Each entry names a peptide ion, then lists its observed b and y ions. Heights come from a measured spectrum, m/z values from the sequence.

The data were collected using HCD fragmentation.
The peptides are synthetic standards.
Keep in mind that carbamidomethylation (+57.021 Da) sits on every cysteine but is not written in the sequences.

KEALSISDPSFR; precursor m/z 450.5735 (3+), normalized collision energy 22
253.640 Th, 67 [y4++]
258.145 Th, 2 [b2]
265.153 Th, 1 [b5++]
311.153 Th, 9 [y5++]
321.695 Th, 2 [b6++]
322.187 Th, 2 [y2]
329.182 Th, 2 [b3]
354.669 Th, 4 [y6++]
365.211 Th, 7 [b7++]
409.219 Th, 8 [y3]
411.211 Th, 2 [y7++]
422.724 Th, 2 [b8++]
442.266 Th, 9 [b4]
506.272 Th, 100 [y4]
529.298 Th, 47 [b5]
621.299 Th, 18 [y5]
642.382 Th, 30 [b6]
708.331 Th, 31 [y6]
729.414 Th, 5 [b7]
844.441 Th, 14 [b8]

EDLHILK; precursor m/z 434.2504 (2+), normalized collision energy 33
147.113 Th, 100 [y1]
245.077 Th, 12 [b2]
255.674 Th, 23 [y4++]
260.197 Th, 51 [y2]
312.216 Th, 17 [y5++]
369.729 Th, 8 [y6++]
373.281 Th, 35 [y3]
495.220 Th, 39 [b4]
510.340 Th, 40 [y4]
608.304 Th, 13 [b5]
623.424 Th, 17 [y5]
721.388 Th, 5 [b6]
738.451 Th, 12 [y6]

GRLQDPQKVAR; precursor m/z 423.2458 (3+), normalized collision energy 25
175.119 Th, 1 [y1]
237.163 Th, 1 [y4++]
246.156 Th, 2 [y2]
334.180 Th, 1 [b6++]
345.224 Th, 11 [y3]
349.719 Th, 100 [y6++]
455.272 Th, 2 [b4]
473.319 Th, 16 [y4]
527.804 Th, 1 [y9++]
570.299 Th, 66 [b5]
601.378 Th, 5 [y5]
795.411 Th, 3 [b7]

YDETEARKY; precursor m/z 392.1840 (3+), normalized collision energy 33
182.081 Th, 30 [y1]
269.161 Th, 4 [y4++]
279.098 Th, 13 [b2]
310.176 Th, 9 [y2]
384.206 Th, 26 [y6++]
448.727 Th, 9 [y7++]
466.277 Th, 13 [y3]
497.235 Th, 9 [b8++]
506.241 Th, 22 [y8++]
537.314 Th, 78 [y4]
666.357 Th, 78 [y5]
767.405 Th, 100 [y6]

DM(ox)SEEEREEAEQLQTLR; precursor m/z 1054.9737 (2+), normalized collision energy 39
175.119 Th, 100 [y1]
288.203 Th, 31 [y2]
350.102 Th, 11 [b3]
389.251 Th, 22 [y3]
517.309 Th, 19 [y4]
630.393 Th, 15 [y5]
686.863 Th, 42 [y11++]
751.384 Th, 32 [y12++]
758.452 Th, 44 [y6]
815.905 Th, 31 [y13++]
880.427 Th, 17 [y14++]
887.495 Th, 25 [y7]
923.943 Th, 23 [y15++]
958.532 Th, 49 [y8]
1087.574 Th, 26 [y9]
1216.617 Th, 43 [y10]

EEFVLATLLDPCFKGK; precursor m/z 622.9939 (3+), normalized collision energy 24
204.134 Th, 2 [y2]
259.092 Th, 8 [b2]
368.694 Th, 6 [y6++]
406.161 Th, 2 [b3]
426.208 Th, 2 [y7++]
482.750 Th, 3 [y8++]
539.292 Th, 6 [y9++]
589.816 Th, 16 [y10++]
625.334 Th, 55 [y11++]
681.876 Th, 100 [y12++]
731.410 Th, 28 [y13++]
736.381 Th, 11 [y6]
804.945 Th, 31 [y14++]
851.408 Th, 4 [y7]
869.466 Th, 1 [y15++]
964.492 Th, 3 [y8]